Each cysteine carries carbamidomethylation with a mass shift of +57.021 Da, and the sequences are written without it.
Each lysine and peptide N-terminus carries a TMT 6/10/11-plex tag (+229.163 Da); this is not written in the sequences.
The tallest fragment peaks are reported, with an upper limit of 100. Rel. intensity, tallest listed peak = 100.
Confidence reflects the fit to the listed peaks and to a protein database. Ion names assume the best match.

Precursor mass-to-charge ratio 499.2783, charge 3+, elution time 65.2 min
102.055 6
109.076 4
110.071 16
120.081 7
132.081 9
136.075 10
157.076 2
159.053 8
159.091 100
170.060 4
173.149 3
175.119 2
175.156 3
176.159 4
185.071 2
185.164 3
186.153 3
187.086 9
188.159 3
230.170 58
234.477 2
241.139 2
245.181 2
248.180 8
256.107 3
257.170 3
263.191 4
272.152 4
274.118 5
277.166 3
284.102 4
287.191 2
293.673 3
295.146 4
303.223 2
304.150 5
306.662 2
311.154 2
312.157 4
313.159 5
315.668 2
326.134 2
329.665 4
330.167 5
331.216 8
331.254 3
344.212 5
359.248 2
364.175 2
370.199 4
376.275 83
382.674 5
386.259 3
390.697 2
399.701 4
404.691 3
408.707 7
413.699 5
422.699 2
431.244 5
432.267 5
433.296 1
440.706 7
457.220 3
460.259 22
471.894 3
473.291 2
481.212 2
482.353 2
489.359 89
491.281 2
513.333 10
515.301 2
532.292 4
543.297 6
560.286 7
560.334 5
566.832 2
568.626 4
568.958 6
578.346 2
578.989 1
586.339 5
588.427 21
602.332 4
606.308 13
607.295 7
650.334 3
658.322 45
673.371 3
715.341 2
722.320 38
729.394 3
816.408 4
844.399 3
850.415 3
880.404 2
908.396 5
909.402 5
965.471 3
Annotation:
mz,ion
102.055,imm(E)
159.091,imm(W)
230.170,whole tag
245.181,y2²⁺
303.223,a1
331.216,b1
359.248,y1-NH3
376.275,y1
432.267,a2
460.259,b2
489.359,y2
543.297,b3-CH4SO
588.427,y3
607.295,b3
658.322,b4-CH4SO
722.320,b4
844.399,b5-CH4SO
880.404,a5
908.396,b5
909.402,b5+i
Candidate sequences:
1. TEM(+15.99)DWVLK | firm, 99%
Modifications: oxidation on M3 | Elemental formula: C62[13C]8H112N12[15N]2O19S | Theoretical neutral mass: 1494.8158 Da | Mass error: -1.8 ppm | Share of listed intensity explained: 61% | Bonds covered: 7 of 7 | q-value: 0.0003 | Protein's organism: Mus musculus

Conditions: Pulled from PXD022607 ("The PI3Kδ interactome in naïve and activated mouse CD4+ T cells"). Sample origin: Mus musculus. The sample: material: CD4+ T cell blasts; extract: streptavidin affinity purification; mixed: p110δ-AviTag vs control pull-down, unstimulated vs TCR-stimulated. Protein cleavage by trypsin. Setup: Q Exactive Plus, HCD.